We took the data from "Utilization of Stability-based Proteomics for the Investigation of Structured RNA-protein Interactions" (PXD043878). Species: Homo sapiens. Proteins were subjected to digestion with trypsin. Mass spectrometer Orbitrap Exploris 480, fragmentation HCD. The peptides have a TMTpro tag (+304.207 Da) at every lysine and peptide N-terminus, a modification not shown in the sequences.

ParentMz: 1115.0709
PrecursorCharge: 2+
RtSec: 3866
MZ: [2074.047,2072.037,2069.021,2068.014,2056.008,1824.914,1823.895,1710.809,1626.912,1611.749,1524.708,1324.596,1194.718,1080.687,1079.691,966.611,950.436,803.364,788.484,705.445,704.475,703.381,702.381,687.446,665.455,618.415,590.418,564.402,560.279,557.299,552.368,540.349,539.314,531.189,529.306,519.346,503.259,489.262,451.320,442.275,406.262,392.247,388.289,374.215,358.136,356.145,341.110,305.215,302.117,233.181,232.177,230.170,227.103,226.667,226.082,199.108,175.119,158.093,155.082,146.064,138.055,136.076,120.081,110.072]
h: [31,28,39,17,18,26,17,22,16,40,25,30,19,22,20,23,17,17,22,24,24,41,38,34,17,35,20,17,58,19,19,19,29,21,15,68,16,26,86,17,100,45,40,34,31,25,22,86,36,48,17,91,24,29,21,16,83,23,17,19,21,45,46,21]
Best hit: TLVSTVGSMVFNEGEAQR
Probability: 99%
Modifications: only the fixed ones | Matched intensity: 38% | Bond coverage: 11 of 17 | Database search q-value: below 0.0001 | Protein: Ribosome-binding protein 1 (RRBP1, Q9P2E9) | Location: 652-669 | Species: Homo sapiens | Precursor neutral mass: 2228.127 Da | Residues whose order the peaks leave open: T5-V6, G7-V10, N12-E13, A16-Q17
Explained peaks:
120.081  imm F
158.093  y(1)-NH3
175.119  y(1)
305.215  intact tag
374.215  y(3)
406.262  b(1)
503.259  y(4)
519.346  b(2)
560.279  y(5)
590.418  a(3)
618.415  b(3)
705.445  b(4)
788.484  b(5)-H2O
803.364  y(7)
950.436  y(8)
1324.596  y(12)
1524.708  y(14)
1611.749  y(15)
1710.809  y(16)
1823.895  y(17)